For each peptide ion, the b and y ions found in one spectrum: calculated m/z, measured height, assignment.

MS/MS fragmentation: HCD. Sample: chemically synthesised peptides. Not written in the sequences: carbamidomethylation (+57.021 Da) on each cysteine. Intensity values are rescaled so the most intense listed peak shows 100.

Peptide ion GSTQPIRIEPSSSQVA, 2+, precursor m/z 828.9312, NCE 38
145.061 11 b2
189.123 21 y2
246.108 3 b3
317.182 2 y3
374.167 7 b4
471.220 4 b5
491.769 1 b9²⁺
540.296 4 b10²⁺
583.812 3 b11²⁺
584.304 4 b6
670.844 2 b13²⁺
675.331 9 y7
740.405 28 b7
853.489 12 b8
982.532 100 b9
1073.559 7 y10
1166.616 19 b11
1253.648 9 b12
1283.695 31 y12
1340.680 15 b13
1411.754 2 y13
1468.739 12 b14

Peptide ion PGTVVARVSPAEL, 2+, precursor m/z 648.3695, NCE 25
132.102 4 y1
155.081 9 b2
256.129 14 b3
261.145 7 y2
332.182 1 y3
355.198 19 b4
429.234 47 y4
434.256 4 b9²⁺
454.266 12 b5
482.782 5 b10²⁺
516.266 11 y5
518.301 18 b11²⁺
525.303 3 b6
582.822 100 b12²⁺
599.843 1 y12²⁺
615.335 2 y6
681.404 7 b7
771.436 8 y7
780.473 13 b8
842.473 26 y8
867.505 50 b9
941.541 33 y9
1035.595 18 b11
1040.610 10 y10
1141.658 8 y11
1164.637 8 b12
1198.679 10 y12

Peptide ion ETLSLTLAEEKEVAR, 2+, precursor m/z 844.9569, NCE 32
175.119 21 y1
231.098 9 b2
345.224 5 y3
431.214 7 b4
573.312 10 y10²⁺
602.362 8 y5
629.854 7 y11²⁺
729.912 15 y13²⁺
731.405 15 y6
780.436 7 y14²⁺
860.447 37 y7
931.484 87 y8
1044.568 65 y9
1145.616 100 y10
1258.700 27 y11
1345.732 45 y12

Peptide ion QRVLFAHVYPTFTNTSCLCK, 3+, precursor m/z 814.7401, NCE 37
147.113 12 y1
307.143 14 y2
322.698 3 b5²⁺
358.216 4 b6²⁺
426.746 66 b7²⁺
476.280 13 b8²⁺
557.811 4 b9²⁺
580.258 5 y4
644.388 10 b5
667.290 10 y5
715.425 100 b6
768.338 7 y6
852.484 17 b7
882.381 5 y7
951.552 12 b8
983.428 10 y8
1114.616 10 b9
1130.497 5 y9
1231.545 5 y10
1328.597 20 y11
1491.661 4 y12

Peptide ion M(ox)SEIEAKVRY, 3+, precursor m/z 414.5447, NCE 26
182.081 11 y1
235.075 9 b2
283.176 7 y4²⁺
318.695 87 y5²⁺
338.182 8 y2
364.117 4 b3
383.216 31 y6²⁺
437.251 39 y3
439.758 100 y7²⁺
504.280 44 y8²⁺
547.796 85 y9²⁺
565.346 15 y4
636.383 28 y5
765.425 23 y6
878.509 6 y7